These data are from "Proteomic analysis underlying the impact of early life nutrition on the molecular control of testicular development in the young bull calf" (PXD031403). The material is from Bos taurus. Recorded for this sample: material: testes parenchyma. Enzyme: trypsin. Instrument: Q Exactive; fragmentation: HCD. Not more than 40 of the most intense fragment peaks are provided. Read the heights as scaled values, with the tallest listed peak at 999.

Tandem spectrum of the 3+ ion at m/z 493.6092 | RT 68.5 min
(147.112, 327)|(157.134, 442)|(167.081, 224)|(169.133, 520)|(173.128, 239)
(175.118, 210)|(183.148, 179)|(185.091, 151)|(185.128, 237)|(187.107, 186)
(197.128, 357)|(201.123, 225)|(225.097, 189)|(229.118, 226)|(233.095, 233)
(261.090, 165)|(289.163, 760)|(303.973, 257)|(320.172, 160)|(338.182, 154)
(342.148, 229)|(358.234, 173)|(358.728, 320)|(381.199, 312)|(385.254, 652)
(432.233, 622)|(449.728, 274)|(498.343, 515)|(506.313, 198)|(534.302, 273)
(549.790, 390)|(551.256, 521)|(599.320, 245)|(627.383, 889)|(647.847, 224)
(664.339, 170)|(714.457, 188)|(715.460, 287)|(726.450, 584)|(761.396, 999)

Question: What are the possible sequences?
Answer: LAPVLSHPIFDNR (very strong)

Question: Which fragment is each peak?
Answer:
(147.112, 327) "?"|(157.134, 442) "a2"|(167.081, 224) "?"|(169.133, 520) "?"|(173.128, 239) "?"
(175.118, 210) "y1"|(183.148, 179) "?"|(185.091, 151) "?"|(185.128, 237) "b2"|(187.107, 186) "?"
(197.128, 357) "?"|(201.123, 225) "?"|(225.097, 189) "?"|(229.118, 226) "?"|(233.095, 233) "?"
(261.090, 165) "?"|(289.163, 760) "y2"|(303.973, 257) "?"|(320.172, 160) "int LSH-H2O"|(338.182, 154) "int LSH"
(342.148, 229) "?"|(358.234, 173) "?"|(358.728, 320) "?"|(381.199, 312) "y6 2+"|(385.254, 652) "?"
(432.233, 622) "y11 3+"|(449.728, 274) "y7 2+"|(498.343, 515) "?"|(506.313, 198) "?"|(534.302, 273) "int PVLSH"
(549.790, 390) "y9 2+"|(551.256, 521) "y4"|(599.320, 245) "y10 2+"|(627.383, 889) "?"|(647.847, 224) "y11 2+"
(664.339, 170) "y5"|(714.457, 188) "?"|(715.460, 287) "?"|(726.450, 584) "?"|(761.396, 999) "y6"